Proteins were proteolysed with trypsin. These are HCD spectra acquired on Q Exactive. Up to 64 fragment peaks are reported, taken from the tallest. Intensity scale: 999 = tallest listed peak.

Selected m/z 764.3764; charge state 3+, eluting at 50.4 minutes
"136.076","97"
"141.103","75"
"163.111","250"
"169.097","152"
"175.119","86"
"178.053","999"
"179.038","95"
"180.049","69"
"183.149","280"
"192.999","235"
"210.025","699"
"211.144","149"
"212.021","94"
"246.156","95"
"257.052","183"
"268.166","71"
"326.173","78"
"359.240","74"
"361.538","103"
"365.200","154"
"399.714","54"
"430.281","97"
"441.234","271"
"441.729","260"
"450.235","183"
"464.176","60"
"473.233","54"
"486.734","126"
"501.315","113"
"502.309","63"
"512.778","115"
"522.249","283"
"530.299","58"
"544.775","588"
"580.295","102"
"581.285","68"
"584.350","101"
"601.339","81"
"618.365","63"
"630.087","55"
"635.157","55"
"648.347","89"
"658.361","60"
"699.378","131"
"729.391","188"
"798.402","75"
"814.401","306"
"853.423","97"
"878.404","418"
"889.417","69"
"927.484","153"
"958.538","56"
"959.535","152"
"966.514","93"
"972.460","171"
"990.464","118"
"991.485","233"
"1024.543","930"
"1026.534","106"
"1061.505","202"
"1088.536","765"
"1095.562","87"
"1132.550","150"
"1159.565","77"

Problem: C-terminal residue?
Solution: Arginine (R).

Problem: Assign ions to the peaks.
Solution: y1 at 175.119, y2 at 246.156, y3 at 359.240, y4 at 430.281, y5 at 501.315, y6 at 648.347, y8 at 878.404, y9 at 991.485, y10 at 1088.536, y10^2+ at 544.775, y11 at 1159.565, y11^2+ at 580.295, b2 at 169.097, b3 at 268.166, b6 at 601.339, b7 at 729.391, b8 at 889.417, b9 at 990.464, b10 at 1061.505, b11 at 1132.550, y6-64 at 584.350, y7-64 at 699.378, y8-64 at 814.401, y9-64 at 927.484, y10-64 at 1024.543, y10-64^2+ at 512.778, b9-18 at 972.460, a2 at 141.103, internal PLD at 326.173, internal PVYGL at 530.299, Imm-Y at 136.076

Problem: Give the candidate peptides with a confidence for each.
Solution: APVYGLQC[+57.0215]TAAAPLDDM[+15.9949]AALAR
Confidence in the match: firm, 99%